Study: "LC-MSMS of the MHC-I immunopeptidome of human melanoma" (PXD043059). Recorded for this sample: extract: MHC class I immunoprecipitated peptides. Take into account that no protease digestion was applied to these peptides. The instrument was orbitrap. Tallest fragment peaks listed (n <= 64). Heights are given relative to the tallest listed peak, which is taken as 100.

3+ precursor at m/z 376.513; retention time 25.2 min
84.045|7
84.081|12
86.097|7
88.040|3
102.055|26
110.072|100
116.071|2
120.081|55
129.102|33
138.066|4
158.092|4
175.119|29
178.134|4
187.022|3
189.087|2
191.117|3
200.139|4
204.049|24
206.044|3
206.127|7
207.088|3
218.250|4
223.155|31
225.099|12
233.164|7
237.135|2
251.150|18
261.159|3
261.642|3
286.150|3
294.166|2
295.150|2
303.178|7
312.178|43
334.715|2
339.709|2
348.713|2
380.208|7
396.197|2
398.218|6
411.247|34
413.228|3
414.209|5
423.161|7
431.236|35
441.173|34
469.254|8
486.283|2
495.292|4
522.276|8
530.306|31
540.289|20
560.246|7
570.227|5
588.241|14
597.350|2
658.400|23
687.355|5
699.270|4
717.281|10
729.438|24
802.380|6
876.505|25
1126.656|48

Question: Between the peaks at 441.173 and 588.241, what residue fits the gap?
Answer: Here the gap is 147.068, a match for phenylalanine (F) with its residue mass of 147.068.

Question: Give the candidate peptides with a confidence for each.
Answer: {"HSTDFEVHR": 0.99}

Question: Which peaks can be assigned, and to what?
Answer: 175.12 y_1 +R, 312.18 y_2 +H, 411.25 y_3 +V, 206.13 y_3 2+, 540.29 y_4 +E, 687.36 y_5 +F, 802.38 y_6 +D, 225.10 b_2 +HS, 441.17 b_4 +TD, 588.24 b_5 +F, 717.28 b_6 +E, 158.09 y_1-NH3, 294.17 y_2-H2O, 295.15 y_2-NH3, 522.28 y_4-H2O, 261.64 y_4-H2O 2+, 207.09 b_2-H2O, 423.16 b_4-H2O, 570.23 b_5-H2O, 699.27 b_6-H2O, 560.25 a_5, 189.09 int ST, 237.14 int VH, 84.05 E-H2O immonium, 88.04 D immonium, 102.06 E immonium, 110.07 H immonium, 120.08 F immonium
Probable co-eluting peptide: HIFAKVQQR, charge 3, m/z 376.22; its peaks: 251.15 b_2, 303.18 y_2, 398.22 b_3, 431.24 y_3, 469.25 b_4, 530.31 y_4, 597.35 b_5, 658.40 y_5, 729.44 y_6, 876.51 y_7